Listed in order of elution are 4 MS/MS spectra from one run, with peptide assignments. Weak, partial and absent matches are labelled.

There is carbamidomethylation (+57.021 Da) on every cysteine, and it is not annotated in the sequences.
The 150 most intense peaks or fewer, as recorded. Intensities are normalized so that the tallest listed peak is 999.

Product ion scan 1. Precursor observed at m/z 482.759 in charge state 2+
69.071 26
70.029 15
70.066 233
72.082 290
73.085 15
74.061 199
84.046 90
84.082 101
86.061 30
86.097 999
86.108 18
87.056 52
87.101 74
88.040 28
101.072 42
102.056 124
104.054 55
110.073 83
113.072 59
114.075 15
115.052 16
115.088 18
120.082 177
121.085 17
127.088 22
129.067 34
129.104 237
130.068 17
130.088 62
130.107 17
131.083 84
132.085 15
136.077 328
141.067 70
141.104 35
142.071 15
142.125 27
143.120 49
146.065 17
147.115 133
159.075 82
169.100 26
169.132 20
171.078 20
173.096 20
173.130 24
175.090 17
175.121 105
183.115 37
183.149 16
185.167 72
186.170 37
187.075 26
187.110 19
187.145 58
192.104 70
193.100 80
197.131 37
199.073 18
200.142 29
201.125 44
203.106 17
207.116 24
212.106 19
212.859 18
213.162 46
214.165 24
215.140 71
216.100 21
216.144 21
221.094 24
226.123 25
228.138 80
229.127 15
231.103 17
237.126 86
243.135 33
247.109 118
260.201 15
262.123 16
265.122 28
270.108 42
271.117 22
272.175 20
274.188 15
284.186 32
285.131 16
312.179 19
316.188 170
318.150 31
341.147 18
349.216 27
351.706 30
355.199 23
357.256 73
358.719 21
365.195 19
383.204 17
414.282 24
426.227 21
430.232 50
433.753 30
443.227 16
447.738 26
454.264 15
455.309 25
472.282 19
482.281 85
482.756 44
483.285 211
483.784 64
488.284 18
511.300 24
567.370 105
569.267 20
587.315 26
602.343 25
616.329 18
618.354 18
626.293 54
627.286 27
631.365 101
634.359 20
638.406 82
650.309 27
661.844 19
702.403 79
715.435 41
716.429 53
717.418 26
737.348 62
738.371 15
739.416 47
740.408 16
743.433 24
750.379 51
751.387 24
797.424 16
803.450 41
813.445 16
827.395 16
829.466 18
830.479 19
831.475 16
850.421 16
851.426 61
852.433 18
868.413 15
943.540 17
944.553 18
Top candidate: ITYDDPIK (confidence 90%)
Modified residues: none
Theoretical neutral mass: 963.4913 Da
Explained intensity: 36%
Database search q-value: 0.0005
Order taken from the database: none
Peaks accounted for:
86.097  immonium L/I
136.077  immonium Y
129.104  y_1-H2O
70.066  immonium P
74.061  immonium T
147.115  y_1
84.082  immonium K-NH3
87.101  immonium L/I isotope
357.256  y_3
215.140  b_2
130.088  y_1-NH3
851.426  y_7
187.145  a_2
750.379  y_6
482.756  precursor^2+
197.131  b_2-H2O
88.040  immonium D
587.315  y_5
751.387  y_6 isotope
216.144  b_2 isotope
472.282  y_4
852.433  y_7 isotope
130.107  y_1-H2O isotope
260.201  y_2

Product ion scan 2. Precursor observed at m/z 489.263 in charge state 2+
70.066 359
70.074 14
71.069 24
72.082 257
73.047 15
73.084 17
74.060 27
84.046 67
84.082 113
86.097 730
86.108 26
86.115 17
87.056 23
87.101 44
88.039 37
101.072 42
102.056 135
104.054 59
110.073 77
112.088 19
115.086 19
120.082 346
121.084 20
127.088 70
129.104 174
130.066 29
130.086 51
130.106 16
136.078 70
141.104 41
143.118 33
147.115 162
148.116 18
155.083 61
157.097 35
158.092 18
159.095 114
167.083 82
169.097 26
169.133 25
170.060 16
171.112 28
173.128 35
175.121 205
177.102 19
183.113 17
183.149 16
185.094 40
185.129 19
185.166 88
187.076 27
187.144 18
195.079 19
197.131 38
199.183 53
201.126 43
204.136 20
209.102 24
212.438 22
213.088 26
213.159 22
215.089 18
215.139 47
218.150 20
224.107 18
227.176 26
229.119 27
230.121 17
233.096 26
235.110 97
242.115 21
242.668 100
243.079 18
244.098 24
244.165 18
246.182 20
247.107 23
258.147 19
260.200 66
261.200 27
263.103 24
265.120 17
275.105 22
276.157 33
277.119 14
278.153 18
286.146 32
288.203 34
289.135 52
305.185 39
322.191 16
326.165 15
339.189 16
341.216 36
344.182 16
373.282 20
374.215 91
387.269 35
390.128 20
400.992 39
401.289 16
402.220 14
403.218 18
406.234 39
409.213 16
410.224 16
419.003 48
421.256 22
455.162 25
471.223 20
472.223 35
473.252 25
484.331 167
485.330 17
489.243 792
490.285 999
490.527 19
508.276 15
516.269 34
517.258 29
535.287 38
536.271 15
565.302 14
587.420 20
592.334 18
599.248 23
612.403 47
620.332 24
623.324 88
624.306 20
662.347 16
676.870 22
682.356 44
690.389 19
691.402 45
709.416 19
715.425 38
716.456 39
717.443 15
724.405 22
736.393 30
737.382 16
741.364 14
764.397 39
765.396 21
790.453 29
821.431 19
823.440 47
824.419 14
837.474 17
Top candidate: no reliable match

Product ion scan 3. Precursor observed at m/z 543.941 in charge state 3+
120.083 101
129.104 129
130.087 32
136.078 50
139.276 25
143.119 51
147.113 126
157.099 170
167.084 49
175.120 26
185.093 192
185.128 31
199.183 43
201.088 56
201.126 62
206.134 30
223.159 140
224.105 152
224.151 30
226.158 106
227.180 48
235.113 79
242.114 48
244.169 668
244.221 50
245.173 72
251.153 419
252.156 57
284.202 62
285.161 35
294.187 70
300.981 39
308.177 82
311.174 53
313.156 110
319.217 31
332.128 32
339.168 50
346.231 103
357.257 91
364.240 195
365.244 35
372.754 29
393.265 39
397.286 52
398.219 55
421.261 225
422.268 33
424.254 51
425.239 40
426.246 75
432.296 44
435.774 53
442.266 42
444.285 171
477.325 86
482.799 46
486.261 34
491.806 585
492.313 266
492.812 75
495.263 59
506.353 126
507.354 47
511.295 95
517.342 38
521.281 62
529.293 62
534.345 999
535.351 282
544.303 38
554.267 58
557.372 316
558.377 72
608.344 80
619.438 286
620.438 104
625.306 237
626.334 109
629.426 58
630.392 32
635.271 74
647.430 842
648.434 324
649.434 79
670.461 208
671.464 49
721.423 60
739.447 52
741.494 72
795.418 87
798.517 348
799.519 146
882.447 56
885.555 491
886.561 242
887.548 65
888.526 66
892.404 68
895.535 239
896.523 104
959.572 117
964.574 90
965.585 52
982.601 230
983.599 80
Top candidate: DFKEDLSGIAEMFK (confidence 90%)
Modified residues: none
Theoretical neutral mass: 1628.7756 Da
Explained intensity: 9%
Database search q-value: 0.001
Order taken from the database: D1-D5, E11-M12
Peaks accounted for:
625.306  y_5
129.104  y_1-H2O
147.113  y_1
313.156  y_5^2+
120.083  immonium F
795.418  y_7
235.113  a_2
635.271  b_5
294.187  y_2
892.404  b_8
554.267  y_4
882.447  y_8
130.087  y_1-NH3

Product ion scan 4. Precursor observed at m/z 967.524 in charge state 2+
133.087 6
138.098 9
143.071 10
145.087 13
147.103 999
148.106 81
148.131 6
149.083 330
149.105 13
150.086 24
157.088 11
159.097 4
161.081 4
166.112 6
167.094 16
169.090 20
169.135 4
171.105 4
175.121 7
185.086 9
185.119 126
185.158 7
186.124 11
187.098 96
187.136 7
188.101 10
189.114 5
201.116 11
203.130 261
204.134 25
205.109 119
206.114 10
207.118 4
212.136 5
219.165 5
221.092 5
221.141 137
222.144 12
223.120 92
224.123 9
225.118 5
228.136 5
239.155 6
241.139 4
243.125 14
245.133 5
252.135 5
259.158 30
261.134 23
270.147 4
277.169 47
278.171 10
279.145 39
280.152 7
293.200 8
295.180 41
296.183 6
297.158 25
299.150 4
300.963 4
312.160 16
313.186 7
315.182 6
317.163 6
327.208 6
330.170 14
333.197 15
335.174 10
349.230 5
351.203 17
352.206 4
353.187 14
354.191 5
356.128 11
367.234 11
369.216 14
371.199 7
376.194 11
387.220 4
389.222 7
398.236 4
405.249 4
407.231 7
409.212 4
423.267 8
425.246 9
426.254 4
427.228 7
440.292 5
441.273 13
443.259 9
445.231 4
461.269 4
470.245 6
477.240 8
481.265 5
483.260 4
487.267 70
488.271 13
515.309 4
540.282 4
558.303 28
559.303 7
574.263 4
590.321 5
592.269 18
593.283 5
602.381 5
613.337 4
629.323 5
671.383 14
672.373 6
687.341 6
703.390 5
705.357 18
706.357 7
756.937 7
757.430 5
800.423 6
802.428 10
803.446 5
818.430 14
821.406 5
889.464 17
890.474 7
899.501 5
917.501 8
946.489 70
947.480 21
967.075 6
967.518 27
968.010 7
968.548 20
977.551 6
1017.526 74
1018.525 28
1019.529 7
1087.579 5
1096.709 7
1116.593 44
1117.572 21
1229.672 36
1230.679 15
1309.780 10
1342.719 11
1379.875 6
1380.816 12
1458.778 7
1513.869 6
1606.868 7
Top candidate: DTLFDILVAGSMLAPGGTR (confidence 90%)
Modified residues: none
Theoretical neutral mass: 1932.9979 Da
Explained intensity: 16%
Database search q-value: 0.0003
Order taken from the database: D1-L3, P15-G16, G17-T18
Peaks accounted for:
1017.526  y_11
487.267  y_5
946.489  y_10
1116.593  y_12
1229.672  y_13
558.303  y_6
1018.525  y_11 isotope
967.518  precursor^2+
705.357  b_6
592.269  b_5
889.464  y_9
312.160  b_3-H2O
1230.679  y_13 isotope
333.197  y_3
671.383  y_7
330.170  b_3
818.430  b_7
488.271  y_5 isotope
802.428  y_8
917.501  b_8
477.240  b_4
706.357  b_6 isotope
890.474  y_9 isotope
559.303  y_6 isotope
175.121  y_1
1019.529  y_11 2nd isotope
687.341  b_6-H2O
315.182  y_3-H2O
470.245  y_5-NH3
800.423  b_7-H2O
899.501  b_8-H2O
445.231  y_9^2+
574.263  b_5-H2O

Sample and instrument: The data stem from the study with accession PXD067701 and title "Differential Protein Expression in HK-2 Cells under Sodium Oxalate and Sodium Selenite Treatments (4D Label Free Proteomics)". The biological material was derived from Homo sapiens. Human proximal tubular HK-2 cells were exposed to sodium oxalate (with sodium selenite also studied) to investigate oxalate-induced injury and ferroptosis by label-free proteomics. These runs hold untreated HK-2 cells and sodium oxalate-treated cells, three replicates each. Sample conditions: strain: HK-2; material: cells. The proteins had been digested by trypsin. Instrument: Q Exactive, HCD.